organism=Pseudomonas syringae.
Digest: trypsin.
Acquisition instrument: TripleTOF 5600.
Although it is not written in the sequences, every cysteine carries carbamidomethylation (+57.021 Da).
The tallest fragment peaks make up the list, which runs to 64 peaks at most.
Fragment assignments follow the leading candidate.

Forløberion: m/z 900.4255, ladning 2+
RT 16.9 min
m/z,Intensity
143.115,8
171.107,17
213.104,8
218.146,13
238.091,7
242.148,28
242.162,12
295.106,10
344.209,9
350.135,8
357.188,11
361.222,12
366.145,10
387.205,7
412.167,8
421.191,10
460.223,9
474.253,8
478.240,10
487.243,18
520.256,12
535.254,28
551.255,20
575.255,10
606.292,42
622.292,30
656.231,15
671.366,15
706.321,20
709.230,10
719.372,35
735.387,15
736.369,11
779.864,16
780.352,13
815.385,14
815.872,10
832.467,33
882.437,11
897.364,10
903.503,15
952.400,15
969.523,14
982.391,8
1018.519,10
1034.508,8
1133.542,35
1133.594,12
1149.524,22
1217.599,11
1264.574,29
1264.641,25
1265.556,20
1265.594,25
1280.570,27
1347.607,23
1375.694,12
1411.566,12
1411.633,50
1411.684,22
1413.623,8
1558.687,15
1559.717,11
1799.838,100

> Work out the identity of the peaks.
[(143.115, "a2"), (218.146, "y2"), (242.148, "b3"), (460.223, "y4-H2O"), (478.240, "y4"), (520.256, "b5"), (535.254, "y5"), (606.292, "y6"), (706.321, "y13++"), (719.372, "y7"), (779.864, "y14++"), (815.385, "y15++"), (832.467, "y8"), (897.364, "b8"), (903.503, "y9"), (1018.519, "y10"), (1133.542, "y11"), (1265.594, "b12"), (1280.570, "y12"), (1411.633, "y13"), (1558.687, "y14"), (1799.838, "p")]

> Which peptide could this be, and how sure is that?
AVAFMM(+15.99)DDALLAGEMAK
Reliability: probable
Other contenders: AVAFM(+15.99)MDDALLAGEMAK - unlikely

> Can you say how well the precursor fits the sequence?
Using the theoretical m/z of 900.4225, one obtains an error of +3.4 ppm.

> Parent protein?
L-glutamate-binding protein /L-aspartate-binding protein (SAMN05444065_101401, A0AB38BN70), residues 197 to 213 (other genes whose proteins hold it: 9).